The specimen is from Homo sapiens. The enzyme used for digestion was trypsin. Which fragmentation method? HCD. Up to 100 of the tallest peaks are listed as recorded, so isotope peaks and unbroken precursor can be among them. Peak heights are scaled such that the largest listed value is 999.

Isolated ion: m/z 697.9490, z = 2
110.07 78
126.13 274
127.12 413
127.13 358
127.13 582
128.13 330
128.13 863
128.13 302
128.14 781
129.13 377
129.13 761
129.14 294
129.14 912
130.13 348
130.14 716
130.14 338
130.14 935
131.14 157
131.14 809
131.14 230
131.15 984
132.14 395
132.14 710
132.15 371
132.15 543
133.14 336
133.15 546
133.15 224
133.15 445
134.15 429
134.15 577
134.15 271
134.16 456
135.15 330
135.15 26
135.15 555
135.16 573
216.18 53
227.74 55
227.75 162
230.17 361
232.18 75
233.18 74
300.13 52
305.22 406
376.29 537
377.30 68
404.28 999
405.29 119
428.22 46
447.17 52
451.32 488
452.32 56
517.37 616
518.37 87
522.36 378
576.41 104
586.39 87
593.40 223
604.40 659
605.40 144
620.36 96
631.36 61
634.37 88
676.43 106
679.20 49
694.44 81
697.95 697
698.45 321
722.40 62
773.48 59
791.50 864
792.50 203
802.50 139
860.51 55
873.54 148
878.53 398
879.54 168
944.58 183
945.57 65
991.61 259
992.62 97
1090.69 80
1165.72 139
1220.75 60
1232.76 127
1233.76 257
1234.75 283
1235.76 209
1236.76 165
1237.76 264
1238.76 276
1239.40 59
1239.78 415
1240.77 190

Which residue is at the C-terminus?
K, that is, lysine.

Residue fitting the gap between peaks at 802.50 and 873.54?
The peaks are 71.04 apart, matching alanine (A) with residue mass 71.04.

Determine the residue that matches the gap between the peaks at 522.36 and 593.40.
The spacing comes out at 71.04. That corresponds to alanine (A), residue mass 71.04.

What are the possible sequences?
1. (+304.21)-VLSPTAAK(+304.21) (prob. 99%)

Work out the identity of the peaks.
- 126.13: tag reporter
- 127.12: tag reporter
- 127.13: tag reporter
- 127.13: tag reporter
- 128.13: tag reporter
- 128.13: tag reporter
- 128.13: tag reporter
- 128.14: tag reporter
- 129.13: tag reporter
- 129.13: tag reporter
- 129.14: tag reporter
- 129.14: tag reporter
- 130.13: tag reporter
- 130.14: tag reporter
- 130.14: tag reporter
- 130.14: tag reporter
- 131.14: tag reporter
- 131.14: tag reporter
- 131.14: tag reporter
- 131.15: tag reporter
- 132.14: tag reporter
- 132.14: tag reporter
- 132.15: tag reporter
- 132.15: tag reporter
- 133.14: tag reporter
- 133.15: tag reporter
- 133.15: tag reporter
- 133.15: tag reporter
- 134.15: tag reporter
- 134.15: tag reporter
- 134.15: tag reporter
- 134.16: tag reporter
- 135.15: tag reporter
- 135.15: tag reporter
- 135.15: tag reporter
- 135.16: tag reporter
- 305.22: tag ion
- 376.29: a1
- 377.30: a1 isotope
- 404.28: b1
- 405.29: b1 isotope
- 451.32: y1
- 452.32: y1 isotope
- 517.37: b2
- 518.37: b2 isotope
- 522.36: y2
- 576.41: a3
- 586.39: b3-H2O
- 593.40: y3
- 604.40: b3
- 605.40: b3 isotope
- 676.43: y4-H2O
- 694.44: y4
- 697.95: precursor++
- 698.45: precursor++ isotope
- 773.48: y5-H2O
- 791.50: y5
- 792.50: y5 isotope
- 802.50: b5
- 860.51: y6-H2O
- 873.54: b6
- 878.53: y6
- 879.54: y6 isotope
- 944.58: b7
- 945.57: b7 isotope
- 991.61: y7

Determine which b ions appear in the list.
b1, b2, b3, b5, b6 and b7.

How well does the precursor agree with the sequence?
Error in ppm: +3.2 (calculated m/z 697.9468).

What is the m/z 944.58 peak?
The peak at m/z 944.58 is the ion b7, which here means the first 7 residues (VLSPTAA), charge 1+.

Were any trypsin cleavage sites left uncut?
No, none.